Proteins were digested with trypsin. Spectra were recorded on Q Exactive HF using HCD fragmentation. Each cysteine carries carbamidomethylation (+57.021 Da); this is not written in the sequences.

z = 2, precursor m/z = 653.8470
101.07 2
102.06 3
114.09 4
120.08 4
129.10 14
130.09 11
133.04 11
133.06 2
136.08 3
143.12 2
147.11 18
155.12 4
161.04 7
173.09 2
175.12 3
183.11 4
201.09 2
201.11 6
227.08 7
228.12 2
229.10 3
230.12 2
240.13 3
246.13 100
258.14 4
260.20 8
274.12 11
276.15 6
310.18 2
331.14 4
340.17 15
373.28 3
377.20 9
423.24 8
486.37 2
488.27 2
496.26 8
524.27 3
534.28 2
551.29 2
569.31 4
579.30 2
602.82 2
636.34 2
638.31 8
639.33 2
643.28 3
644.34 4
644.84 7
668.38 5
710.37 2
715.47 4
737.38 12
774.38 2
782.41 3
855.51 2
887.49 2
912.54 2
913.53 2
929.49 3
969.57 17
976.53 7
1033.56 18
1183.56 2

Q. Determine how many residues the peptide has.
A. 13 residues long.

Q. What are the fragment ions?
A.
147.11	y1 +K
260.20	y2 +L
373.28	y3 +I
486.37	y4 +L
715.47	y7 +GTA
976.53	y10 +GGM[+15.9949]
1033.56	y11 +G
274.12	b2 +CI
331.14	b3 +G
129.10	y1-H2O
130.09	y1-NH3
423.24	y8-NH3++
969.57	y11-CH4SO
133.04	a1
246.13	a2
644.84	p-H2O++
173.09	int TA

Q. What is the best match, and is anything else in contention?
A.
* CIGGGM[+15.9949]GTALILK - 99%

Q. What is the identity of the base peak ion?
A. The ion a2 accounts for m/z 246.13: the first 2 residues (CI), charge 1+, minus CO.

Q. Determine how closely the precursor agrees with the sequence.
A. Taking 653.8465 as the calculated m/z, the error equals +0.7 ppm.

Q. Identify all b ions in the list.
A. b2 and b3.